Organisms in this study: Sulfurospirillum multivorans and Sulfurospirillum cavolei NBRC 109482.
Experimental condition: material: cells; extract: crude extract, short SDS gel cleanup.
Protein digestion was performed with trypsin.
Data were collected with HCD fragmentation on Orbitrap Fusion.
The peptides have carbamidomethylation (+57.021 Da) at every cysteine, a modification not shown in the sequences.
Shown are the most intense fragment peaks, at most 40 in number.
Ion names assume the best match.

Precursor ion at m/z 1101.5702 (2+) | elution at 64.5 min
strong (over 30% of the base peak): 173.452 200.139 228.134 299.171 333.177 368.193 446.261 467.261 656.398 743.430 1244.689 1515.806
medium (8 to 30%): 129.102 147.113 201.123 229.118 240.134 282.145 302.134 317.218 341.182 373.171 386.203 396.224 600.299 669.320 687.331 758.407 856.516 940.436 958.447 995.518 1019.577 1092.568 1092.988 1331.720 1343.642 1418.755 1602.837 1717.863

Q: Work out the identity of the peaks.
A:
y1: 147.113
y3: 333.177
y4: 446.261
y6: 656.398
y7: 743.430
y8: 856.516
y9: 1019.577
y11: 1244.689
y12: 1331.720
y13: 1418.755
y14: 1515.806
y14²⁺: 758.407
y15: 1602.837
y16: 1717.863
b2: 228.134
b3: 299.171
b4: 386.203
b6: 600.299
b7: 687.331
b10: 958.447
y1-H2O: 129.102
b3-NH3: 282.145
b4-H2O: 368.193
b5-H2O: 467.261
b7-H2O: 669.320
b10-H2O: 940.436
a2: 200.139
p-H2O²⁺: 1092.568
int(LS): 201.123
int(SVD): 302.134
int(ASVD): 373.171

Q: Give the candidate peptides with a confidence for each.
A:
1. NLASVDSPSSPQYLSPILGEK, 0.99